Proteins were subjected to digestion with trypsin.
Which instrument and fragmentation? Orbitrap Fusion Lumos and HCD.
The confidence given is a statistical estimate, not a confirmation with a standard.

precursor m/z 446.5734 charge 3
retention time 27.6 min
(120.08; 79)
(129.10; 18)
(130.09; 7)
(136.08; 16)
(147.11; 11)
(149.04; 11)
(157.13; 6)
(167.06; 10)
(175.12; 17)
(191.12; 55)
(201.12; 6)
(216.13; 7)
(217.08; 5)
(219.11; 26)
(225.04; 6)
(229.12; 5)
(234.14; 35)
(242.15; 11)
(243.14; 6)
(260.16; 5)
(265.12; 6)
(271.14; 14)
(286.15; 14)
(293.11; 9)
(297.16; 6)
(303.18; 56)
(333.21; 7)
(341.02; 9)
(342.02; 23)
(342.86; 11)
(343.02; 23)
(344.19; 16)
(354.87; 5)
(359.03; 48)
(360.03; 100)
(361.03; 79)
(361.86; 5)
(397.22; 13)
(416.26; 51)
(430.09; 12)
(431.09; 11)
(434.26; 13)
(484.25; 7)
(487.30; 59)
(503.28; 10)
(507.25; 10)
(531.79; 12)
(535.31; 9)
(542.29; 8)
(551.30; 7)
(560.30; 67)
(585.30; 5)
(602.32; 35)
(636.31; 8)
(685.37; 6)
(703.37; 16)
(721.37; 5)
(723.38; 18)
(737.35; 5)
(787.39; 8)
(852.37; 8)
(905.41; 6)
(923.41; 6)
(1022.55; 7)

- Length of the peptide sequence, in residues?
  It contains 12 residues.

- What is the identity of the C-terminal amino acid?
  Lysine (K)

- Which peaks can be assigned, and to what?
  y_1 +K = 147.11, y_2 +S = 234.14, y_3 +V = 333.21, y_4 +T = 434.26, y_5 +T = 535.31, y_7 +ST = 723.38, y_9 +GK[GG] = 1022.55, y_10 2+ +P = 560.30, b_2 +FA = 219.11, y_1-H2O = 129.10, y_1-NH3 = 130.09, y_2-H2O = 216.13, y_10-H2O 2+ = 551.30, a_2 = 191.12, internal PGK[GG] = 397.22, internal PGK[GG]S = 484.25, internal PGK[GG]ST = 585.30, immonium F = 120.08

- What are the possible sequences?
  FAPGK[GG]STTTVSK (confidence 99%)

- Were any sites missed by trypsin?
  There are none.

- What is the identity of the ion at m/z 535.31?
  Identity of m/z 535.31: y_5 - the last 5 residues (TTVSK), charge 1+.

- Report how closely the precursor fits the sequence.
  The calculated m/z is 446.5735, so the error is -0.2 ppm.